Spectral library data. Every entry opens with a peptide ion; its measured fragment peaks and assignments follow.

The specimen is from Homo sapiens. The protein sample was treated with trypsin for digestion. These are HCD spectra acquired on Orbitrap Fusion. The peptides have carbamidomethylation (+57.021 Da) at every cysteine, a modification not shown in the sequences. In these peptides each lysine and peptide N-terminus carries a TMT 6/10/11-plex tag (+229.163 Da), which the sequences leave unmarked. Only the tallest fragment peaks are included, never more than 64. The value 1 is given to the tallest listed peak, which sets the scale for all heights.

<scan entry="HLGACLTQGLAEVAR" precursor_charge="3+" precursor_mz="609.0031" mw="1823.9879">
<peak_list>
<Peak mz="133.0430" int="0.206" label="C(cam) immonium"/>
<Peak mz="173.4546" int="0.095"/>
<Peak mz="173.4642" int="0.040"/>
<Peak mz="175.1190" int="0.102" label="y1+"/>
<Peak mz="201.0869" int="0.033" label="int AE"/>
<Peak mz="230.1136" int="0.059" label="int TQ"/>
<Peak mz="230.1702" int="0.053" label="whole tag"/>
<Peak mz="246.1267" int="0.044" label="int CL-CO"/>
<Peak mz="246.1561" int="0.055" label="y2+"/>
<Peak mz="248.1805" int="0.033"/>
<Peak mz="269.1708" int="0.176" label="b3++"/>
<Peak mz="274.1218" int="0.030" label="int CL"/>
<Peak mz="290.6920" int="0.038"/>
<Peak mz="304.6894" int="0.184" label="b4++"/>
<Peak mz="313.2028" int="0.086"/>
<Peak mz="328.1968" int="0.030" label="y3-NH3+"/>
<Peak mz="339.2002" int="0.311"/>
<Peak mz="345.2241" int="0.133" label="y3+"/>
<Peak mz="357.1594" int="0.051"/>
<Peak mz="367.2289" int="0.187" label="b1+"/>
<Peak mz="370.2071" int="0.036" label="int QGLA"/>
<Peak mz="370.7073" int="0.563"/>
<Peak mz="384.7047" int="0.650" label="b5++"/>
<Peak mz="395.7426" int="0.094"/>
<Peak mz="413.2333" int="0.062" label="y8-H2O++"/>
<Peak mz="427.2498" int="0.069"/>
<Peak mz="441.2468" int="0.120" label="b6++"/>
<Peak mz="474.2665" int="0.144" label="y4+"/>
<Peak mz="480.3134" int="0.140" label="b2+"/>
<Peak mz="482.7659" int="0.325" label="b7-H2O++"/>
<Peak mz="491.2794" int="0.060"/>
<Peak mz="491.7730" int="0.082" label="b7++"/>
<Peak mz="537.3339" int="0.159" label="b3+"/>
<Peak mz="545.3043" int="0.396" label="y5+"/>
<Peak mz="546.7949" int="0.040" label="b8-H2O++"/>
<Peak mz="555.8016" int="0.031" label="b8++"/>
<Peak mz="575.3060" int="0.042" label="b9-H2O++"/>
<Peak mz="580.3770" int="0.075"/>
<Peak mz="584.3107" int="0.105" label="b9++"/>
<Peak mz="597.3254" int="0.037"/>
<Peak mz="603.0023" int="0.032" label="precursor-H2O+++"/>
<Peak mz="625.3977" int="0.032"/>
<Peak mz="658.3880" int="0.196" label="y6+"/>
<Peak mz="677.3942" int="0.217"/>
<Peak mz="715.4104" int="1.000" label="y7+"/>
<Peak mz="740.4078" int="0.091" label="a5+"/>
<Peak mz="749.9238" int="0.059"/>
<Peak mz="768.4031" int="0.423" label="b5+"/>
<Peak mz="825.4595" int="0.058" label="y8-H2O+"/>
<Peak mz="826.4422" int="0.223" label="y8-NH3+"/>
<Peak mz="843.4693" int="0.592" label="y8+"/>
<Peak mz="853.4911" int="0.048" label="a6+"/>
<Peak mz="865.4556" int="0.029"/>
<Peak mz="881.4890" int="0.168" label="b6+"/>
<Peak mz="883.4753" int="0.039"/>
<Peak mz="900.4963" int="0.029"/>
<Peak mz="909.4819" int="0.030"/>
<Peak mz="926.5020" int="0.028" label="y9-H2O+"/>
<Peak mz="927.4939" int="0.039" label="y9-NH3+"/>
<Peak mz="944.5162" int="0.596" label="y9+"/>
<Peak mz="964.5231" int="0.144" label="b7-H2O+"/>
<Peak mz="982.5357" int="0.060" label="b7+"/>
<Peak mz="1057.6025" int="0.087" label="y10+"/>
<Peak mz="1217.6337" int="0.035" label="y11+"/>
</peak_list>
</scan>
Confidence: 99%